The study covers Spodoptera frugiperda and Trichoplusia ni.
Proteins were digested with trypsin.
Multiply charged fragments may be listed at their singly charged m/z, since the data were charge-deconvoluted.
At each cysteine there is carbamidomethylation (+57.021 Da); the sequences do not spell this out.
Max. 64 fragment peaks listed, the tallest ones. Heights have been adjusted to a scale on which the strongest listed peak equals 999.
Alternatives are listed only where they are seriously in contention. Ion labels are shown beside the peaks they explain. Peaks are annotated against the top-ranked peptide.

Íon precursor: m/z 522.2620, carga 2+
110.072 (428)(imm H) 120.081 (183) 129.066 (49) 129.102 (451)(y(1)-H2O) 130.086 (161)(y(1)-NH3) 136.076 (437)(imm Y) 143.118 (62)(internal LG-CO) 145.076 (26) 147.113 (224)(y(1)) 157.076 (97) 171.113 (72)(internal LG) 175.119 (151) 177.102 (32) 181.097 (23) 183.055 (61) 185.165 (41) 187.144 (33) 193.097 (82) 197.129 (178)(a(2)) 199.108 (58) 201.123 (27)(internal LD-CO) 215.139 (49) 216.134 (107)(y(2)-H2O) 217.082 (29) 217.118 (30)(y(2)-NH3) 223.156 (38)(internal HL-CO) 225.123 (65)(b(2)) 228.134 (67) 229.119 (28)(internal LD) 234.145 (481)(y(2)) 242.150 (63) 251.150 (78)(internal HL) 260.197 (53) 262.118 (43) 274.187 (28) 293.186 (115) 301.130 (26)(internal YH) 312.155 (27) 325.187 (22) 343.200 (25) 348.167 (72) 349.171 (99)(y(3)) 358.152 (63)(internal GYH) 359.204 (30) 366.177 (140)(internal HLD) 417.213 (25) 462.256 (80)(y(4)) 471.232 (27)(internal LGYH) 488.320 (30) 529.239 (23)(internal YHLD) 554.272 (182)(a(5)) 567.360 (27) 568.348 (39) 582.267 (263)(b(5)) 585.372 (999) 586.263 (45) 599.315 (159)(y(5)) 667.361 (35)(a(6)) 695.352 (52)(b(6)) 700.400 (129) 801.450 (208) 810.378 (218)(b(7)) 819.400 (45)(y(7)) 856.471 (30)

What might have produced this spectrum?
[Gln->pyro-Glu]-QLGYHLDSK
Confidence: 99%
Also possible: n/a

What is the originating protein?
Mitochondrial import inner membrane translocase subunit TIM44 (LOC118267829, A0A9R0D2Q3, Spodoptera frugiperda), residues 344 to 352; the same sequence is also encoded elsewhere (other genes: 1).

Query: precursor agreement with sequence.
Referenced to the computed m/z of 522.2615, the error is +1.0 ppm.

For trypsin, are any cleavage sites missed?
None present.

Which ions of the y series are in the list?
y1, y2, y3, y4, y5 and y7.